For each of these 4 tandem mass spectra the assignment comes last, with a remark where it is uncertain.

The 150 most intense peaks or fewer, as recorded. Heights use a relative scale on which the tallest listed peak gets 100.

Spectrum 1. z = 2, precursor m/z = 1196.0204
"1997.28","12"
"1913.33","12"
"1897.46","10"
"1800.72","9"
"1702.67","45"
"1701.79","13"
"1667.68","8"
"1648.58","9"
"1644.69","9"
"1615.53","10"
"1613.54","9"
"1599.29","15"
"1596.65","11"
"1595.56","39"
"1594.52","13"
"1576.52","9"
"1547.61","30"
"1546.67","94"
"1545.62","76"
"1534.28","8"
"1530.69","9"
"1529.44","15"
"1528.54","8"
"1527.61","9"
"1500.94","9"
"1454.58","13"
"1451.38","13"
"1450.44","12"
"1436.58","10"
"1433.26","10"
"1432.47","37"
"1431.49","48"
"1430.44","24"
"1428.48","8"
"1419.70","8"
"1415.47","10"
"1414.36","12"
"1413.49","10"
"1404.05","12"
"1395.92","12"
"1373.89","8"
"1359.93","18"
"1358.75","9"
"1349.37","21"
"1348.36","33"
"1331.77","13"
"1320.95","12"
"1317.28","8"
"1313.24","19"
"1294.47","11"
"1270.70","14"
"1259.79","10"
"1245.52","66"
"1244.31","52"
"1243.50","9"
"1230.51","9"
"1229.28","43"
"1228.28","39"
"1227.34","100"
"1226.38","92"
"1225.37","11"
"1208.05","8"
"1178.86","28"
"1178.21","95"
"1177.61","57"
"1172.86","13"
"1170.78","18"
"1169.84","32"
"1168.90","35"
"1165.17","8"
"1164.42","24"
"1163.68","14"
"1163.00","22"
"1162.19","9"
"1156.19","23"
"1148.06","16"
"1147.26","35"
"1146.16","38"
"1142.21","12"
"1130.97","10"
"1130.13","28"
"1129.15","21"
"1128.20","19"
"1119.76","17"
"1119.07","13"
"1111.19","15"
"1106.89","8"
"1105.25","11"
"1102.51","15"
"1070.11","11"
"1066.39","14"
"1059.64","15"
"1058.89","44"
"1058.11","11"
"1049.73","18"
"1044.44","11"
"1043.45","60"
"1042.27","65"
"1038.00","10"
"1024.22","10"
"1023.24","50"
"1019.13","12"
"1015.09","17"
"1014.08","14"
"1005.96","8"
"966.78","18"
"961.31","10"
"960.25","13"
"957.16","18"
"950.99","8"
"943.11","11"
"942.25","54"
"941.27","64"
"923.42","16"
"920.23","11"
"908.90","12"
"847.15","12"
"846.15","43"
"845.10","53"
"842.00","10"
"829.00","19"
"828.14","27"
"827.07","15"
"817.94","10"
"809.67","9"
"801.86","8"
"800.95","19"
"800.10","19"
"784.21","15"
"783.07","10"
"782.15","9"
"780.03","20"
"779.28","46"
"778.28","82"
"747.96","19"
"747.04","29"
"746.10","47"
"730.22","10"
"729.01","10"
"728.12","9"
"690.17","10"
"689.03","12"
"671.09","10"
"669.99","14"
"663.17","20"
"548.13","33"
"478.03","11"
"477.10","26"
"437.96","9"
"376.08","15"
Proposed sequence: QYANDNGVDGEWTYDDATK[TMT6plex]
Est. probability: 90%
Cleavages seen: 8 of 18
Ion assignments: 376.08 y1, 477.10 y2 or b4, 548.13 y3, 663.17 y4, 689.03 b6-17, 746.10 b7-17, 747.04 b7-17 iso1, 778.28 y5, 779.28 y5 iso1, 845.10 b8-17, 941.27 y6, 960.25 b9-17, 961.31 b9-17 iso1, 1042.27 y7, 1414.36 y10, 1415.47 y10 iso1, 1450.44 b13, 1451.38 b13 iso1, 1529.44 y11, 1613.54 b14

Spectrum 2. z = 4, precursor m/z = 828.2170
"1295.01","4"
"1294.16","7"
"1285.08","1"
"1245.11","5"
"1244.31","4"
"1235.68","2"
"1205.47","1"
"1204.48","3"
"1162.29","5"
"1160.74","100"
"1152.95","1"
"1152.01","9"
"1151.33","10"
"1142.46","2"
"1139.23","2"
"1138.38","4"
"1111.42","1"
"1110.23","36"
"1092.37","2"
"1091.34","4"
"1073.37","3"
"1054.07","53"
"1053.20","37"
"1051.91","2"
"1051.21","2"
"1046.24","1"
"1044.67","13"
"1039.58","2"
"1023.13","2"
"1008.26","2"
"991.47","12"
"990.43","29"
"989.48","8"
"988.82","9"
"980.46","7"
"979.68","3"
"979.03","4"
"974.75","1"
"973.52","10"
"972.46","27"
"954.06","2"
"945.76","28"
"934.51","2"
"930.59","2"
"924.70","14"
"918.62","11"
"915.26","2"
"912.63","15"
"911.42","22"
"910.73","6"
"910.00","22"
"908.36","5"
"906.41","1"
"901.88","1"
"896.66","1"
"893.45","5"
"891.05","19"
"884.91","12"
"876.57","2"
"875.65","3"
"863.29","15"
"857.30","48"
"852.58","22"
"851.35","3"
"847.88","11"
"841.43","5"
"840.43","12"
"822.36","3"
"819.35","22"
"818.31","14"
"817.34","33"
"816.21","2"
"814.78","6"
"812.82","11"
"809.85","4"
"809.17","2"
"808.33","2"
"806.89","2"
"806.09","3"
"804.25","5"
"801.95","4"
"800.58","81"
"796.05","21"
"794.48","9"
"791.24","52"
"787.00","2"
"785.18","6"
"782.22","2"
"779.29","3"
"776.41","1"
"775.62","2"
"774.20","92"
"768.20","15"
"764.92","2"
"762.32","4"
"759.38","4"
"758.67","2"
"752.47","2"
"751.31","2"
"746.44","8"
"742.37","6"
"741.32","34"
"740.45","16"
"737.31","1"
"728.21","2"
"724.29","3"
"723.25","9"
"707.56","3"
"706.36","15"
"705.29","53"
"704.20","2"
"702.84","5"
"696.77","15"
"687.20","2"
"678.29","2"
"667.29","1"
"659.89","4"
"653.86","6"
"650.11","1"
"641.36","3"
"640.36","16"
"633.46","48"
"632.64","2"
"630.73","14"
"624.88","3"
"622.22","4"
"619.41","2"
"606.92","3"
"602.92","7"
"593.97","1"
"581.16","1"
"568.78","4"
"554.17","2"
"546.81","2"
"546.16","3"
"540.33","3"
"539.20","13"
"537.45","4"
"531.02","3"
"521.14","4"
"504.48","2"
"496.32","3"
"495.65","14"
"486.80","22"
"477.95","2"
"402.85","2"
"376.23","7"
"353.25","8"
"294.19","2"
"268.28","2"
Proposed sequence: [TMT6plex]-TFTVTEK[TMT6plex]PEVIDASELTPAVT[Dehydrated]TYK[TMT6plex]
Est. probability: 55%
Alternative assignments: [TMT6plex]-TFTVTEK[TMT6plex]PEVIDASELTPAVTT[Dehydrated]YK[TMT6plex] (prob. 10%); something else (prob. 35%)
These differ only in where the modification sits.
Ion assignments, assuming the first: 376.23 y1, 539.20 y2, 540.33 y2 iso1, 633.46 b7(2+), 640.36 y3, 641.36 y3 iso1, 678.29 b4, 723.25 y4, 724.29 y4 iso1, 746.44 y12(2+) or b9(2+), 822.36 y5, 852.58 b11(2+), 893.45 y6, 908.36 b6, 910.00 y15(2+) or b12(2+), 911.42 y21(3+), 945.76 b13(2+), 990.43 y7, 991.47 y7 iso1, 1044.67 b15-18(2+), 1054.07 b15(2+), 1110.23 b16(2+), 1160.74 b17(2+)

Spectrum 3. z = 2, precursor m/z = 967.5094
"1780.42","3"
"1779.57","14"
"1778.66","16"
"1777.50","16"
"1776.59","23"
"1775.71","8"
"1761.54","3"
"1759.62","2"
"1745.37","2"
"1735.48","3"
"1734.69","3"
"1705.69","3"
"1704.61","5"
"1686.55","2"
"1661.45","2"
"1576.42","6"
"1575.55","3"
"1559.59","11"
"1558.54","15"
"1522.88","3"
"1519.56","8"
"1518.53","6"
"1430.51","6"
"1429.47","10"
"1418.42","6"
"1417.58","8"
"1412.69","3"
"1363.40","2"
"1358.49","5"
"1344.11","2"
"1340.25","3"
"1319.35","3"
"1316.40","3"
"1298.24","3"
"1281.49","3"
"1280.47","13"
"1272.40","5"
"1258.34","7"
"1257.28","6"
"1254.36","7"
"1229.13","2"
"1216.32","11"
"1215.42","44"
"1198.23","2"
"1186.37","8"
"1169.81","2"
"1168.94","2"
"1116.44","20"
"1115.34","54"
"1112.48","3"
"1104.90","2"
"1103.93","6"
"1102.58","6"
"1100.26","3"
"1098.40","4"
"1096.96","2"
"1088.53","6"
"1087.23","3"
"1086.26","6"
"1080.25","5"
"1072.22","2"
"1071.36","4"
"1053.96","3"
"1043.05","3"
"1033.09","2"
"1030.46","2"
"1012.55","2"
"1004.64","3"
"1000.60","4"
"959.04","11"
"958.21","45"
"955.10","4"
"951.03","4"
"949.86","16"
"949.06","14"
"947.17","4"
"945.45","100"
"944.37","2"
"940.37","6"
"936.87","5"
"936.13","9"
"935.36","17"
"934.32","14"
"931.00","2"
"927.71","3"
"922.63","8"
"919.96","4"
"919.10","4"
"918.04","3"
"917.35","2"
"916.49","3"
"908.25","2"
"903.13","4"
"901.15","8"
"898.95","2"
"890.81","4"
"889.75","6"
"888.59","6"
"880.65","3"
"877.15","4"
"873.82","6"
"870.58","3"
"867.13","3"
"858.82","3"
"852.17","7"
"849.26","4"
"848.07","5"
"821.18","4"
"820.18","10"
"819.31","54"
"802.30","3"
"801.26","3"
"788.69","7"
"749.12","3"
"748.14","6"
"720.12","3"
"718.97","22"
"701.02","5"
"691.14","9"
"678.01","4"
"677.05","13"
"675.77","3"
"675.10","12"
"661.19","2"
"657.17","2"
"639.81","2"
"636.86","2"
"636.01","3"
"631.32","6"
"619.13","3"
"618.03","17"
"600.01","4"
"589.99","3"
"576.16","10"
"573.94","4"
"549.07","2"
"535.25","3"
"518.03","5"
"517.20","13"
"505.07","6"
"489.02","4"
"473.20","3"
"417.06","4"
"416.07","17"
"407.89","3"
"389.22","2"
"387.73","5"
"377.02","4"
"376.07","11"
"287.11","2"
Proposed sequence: unknown

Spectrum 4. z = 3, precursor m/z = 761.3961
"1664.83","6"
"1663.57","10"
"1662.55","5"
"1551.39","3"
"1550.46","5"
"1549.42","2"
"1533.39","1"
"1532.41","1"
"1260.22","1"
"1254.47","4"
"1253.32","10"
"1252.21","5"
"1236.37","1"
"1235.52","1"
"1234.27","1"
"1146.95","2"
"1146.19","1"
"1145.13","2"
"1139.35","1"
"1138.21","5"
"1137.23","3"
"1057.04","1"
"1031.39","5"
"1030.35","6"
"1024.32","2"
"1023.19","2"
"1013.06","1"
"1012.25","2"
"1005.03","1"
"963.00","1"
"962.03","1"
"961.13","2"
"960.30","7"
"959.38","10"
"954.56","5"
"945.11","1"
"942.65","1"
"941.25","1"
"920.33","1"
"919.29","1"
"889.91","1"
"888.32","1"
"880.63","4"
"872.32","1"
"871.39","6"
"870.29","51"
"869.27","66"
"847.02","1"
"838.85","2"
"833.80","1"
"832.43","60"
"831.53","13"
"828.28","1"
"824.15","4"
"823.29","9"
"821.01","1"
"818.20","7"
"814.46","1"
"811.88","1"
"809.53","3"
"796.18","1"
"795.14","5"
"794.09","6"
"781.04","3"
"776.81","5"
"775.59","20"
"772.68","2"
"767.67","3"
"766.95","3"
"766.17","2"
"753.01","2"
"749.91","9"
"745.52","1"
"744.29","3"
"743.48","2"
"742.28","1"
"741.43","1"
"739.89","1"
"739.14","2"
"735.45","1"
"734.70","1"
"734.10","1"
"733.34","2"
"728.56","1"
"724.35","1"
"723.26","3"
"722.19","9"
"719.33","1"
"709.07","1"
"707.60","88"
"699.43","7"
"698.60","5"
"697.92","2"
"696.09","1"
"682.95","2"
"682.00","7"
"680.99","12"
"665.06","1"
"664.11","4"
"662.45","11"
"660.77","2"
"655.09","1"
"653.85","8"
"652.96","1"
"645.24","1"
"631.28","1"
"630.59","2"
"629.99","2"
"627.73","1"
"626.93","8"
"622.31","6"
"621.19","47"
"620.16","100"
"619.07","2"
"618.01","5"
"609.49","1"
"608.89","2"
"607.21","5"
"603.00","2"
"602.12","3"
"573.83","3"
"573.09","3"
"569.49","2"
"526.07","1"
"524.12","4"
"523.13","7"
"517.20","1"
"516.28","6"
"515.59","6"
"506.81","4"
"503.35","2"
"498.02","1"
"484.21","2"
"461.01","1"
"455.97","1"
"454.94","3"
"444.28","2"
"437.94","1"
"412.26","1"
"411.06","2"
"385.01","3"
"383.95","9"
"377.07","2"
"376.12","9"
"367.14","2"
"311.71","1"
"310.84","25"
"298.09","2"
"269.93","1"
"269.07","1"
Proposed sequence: [TMT6plex]-TLYDFPGNDAE[Dehydrated]DLPFK[TMT6plex]
Est. probability: 45%
Alternative assignments: [TMT6plex]-TLYDFPGNDAED[Dehydrated]LPFK[TMT6plex] (prob. 45%)
These differ only in where the modification sits.
Ion assignments, assuming the first: 310.84 y3(2+), 376.12 y1, 377.07 y1 iso1, 515.59 y7(2+), 523.13 y2, 573.09 y8(2+), 607.21 b3, 620.16 y3, 621.19 y3 iso1, 662.45 b10(2+), 707.60 y11(2+), 722.19 b4, 723.26 b4 iso1, 733.34 y4, 766.17 b12-18(2+), 775.59 b12(2+), 823.29 b13-18(2+) or b13-17(2+), 831.53 b13(2+), 869.27 b5, 959.38 y6, 960.30 y6 iso1, 1030.35 y7, 1662.55 b13

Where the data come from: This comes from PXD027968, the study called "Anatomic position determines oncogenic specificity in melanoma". The specimen is from Homo sapiens. The study asks why CRKL amplification drives acral melanoma and identifies CRKL interaction partners by immunoprecipitation mass spectrometry. A melanoma cell line overexpressing V5-tagged CRKL was compared with one overexpressing untagged CRKL, with anti-V5 pull-downs in replicates combined into one TMT11-plex set. Conditions of this sample: strain: WM3918; material: melanoma cells; genotype: CRKL overexpression; extract: anti-V5 immunoprecipitation; multiplexed groups: V5-tagged CRKL bait (6 replicates) and untagged CRKL control (5 replicates). Digest: trypsin. How were the spectra acquired? On Orbitrap Fusion Lumos, using CID. Fragment m/z values are accurate only to about 0.5.